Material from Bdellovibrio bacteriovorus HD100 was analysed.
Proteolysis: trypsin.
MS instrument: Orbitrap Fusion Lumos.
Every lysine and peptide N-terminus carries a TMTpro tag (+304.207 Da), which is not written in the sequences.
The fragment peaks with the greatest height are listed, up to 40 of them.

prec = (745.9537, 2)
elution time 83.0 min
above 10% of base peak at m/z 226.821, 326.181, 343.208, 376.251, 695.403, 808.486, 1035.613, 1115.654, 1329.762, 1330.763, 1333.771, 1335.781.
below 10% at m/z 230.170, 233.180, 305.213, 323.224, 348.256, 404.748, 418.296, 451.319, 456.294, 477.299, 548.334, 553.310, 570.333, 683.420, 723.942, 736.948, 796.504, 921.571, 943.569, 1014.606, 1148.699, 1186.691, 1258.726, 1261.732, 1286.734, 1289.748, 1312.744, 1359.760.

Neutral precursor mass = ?
1489.893 Da, where the mass equals 2 times (m/z − 1.00728).

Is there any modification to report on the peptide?
No modification to report.

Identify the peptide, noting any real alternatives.
* ATAFLLNIPAR (0.99)

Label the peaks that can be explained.
305.213: tag ion | 326.181: y3-NH3 | 343.208: y3 | 348.256: a1 | 376.251: b1 | 456.294: y4 | 477.299: b2 | 548.334: b3 | 553.310: y5-NH3 | 570.333: y5 | 683.420: y6 | 695.403: b4 | 736.948: precursor-H2O++ | 796.504: y7 | 808.486: b5 | 921.571: b6 | 943.569: y8 | 1014.606: y9 | 1035.613: b7 | 1115.654: y10 | 1148.699: b8

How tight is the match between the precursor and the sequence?
The calculated m/z comes out at 745.9543, for an error of -0.9 ppm.